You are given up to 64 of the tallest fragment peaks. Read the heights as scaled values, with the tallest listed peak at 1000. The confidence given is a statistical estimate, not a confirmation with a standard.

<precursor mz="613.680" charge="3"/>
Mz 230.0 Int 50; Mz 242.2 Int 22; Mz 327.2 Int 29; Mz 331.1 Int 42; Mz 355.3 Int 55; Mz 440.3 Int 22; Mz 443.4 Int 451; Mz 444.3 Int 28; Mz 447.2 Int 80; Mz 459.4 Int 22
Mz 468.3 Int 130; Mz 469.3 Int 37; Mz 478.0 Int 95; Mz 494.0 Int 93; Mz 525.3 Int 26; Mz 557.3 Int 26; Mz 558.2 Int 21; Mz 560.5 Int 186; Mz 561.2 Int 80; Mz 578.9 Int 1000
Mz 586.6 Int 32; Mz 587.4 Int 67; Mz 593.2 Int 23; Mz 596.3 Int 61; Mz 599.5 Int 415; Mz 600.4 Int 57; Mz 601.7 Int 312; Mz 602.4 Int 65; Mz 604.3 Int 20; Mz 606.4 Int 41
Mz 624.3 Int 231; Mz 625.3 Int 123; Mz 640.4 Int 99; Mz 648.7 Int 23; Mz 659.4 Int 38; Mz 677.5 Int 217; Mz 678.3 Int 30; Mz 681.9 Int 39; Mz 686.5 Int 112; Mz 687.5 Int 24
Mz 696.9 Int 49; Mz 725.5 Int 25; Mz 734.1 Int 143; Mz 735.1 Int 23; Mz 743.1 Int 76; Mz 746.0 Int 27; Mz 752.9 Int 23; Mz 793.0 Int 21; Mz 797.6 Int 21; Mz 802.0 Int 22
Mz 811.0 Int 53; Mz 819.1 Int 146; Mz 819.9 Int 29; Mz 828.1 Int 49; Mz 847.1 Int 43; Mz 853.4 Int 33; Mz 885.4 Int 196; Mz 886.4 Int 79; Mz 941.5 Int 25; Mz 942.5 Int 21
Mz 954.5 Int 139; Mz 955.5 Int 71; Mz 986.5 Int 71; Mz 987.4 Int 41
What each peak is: y_4 = 447.2 | y_6 +VL = 659.4 | y_8 +PE = 885.4 | y_8^2 = 443.4 | y_9 +T = 986.5 | y_9^2 = 494.0 | y_13^2 = 686.5 | y_16^2 +GLL = 828.1 | b_3 +ALG = 242.2 | b_4 +L = 355.3 | b_5 +L = 468.3 | b_6 +G = 525.3 | b_7 +V = 624.3 | b_8 +T = 725.5 | b_9 +Q = 853.4 | b_10 +T = 954.5 | b_10^2 = 478.0 | b_13^2 +PEV = 640.4 | b_14^2 +L = 696.9 | y_11-H2O^2 = 599.5 | y_13-H2O^2 = 677.5 | y_14-H2O^2 = 734.1 | y_16-H2O^2 = 819.1 | b_7-H2O = 606.4 | b_5 13C = 469.3 | b_7 13C = 625.3 | y_8 13C = 886.4 | b_10 13C = 955.5 | y_9 13C = 987.4
Suggested sequence: ALGLLGVTQTPEVLDNAK 0.99
Modifications: none; Intensity explained: 56%; Bonds covered: 12 of 17; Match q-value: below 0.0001; Observed mass: 1838.018 Da

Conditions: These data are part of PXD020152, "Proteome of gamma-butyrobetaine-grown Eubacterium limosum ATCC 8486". organism=Eubacterium limosum. Digestion: trypsin. Mass spectrometer: Orbitrap Fusion. Fragments were measured at unit resolution, so match them within 0.5 m/z.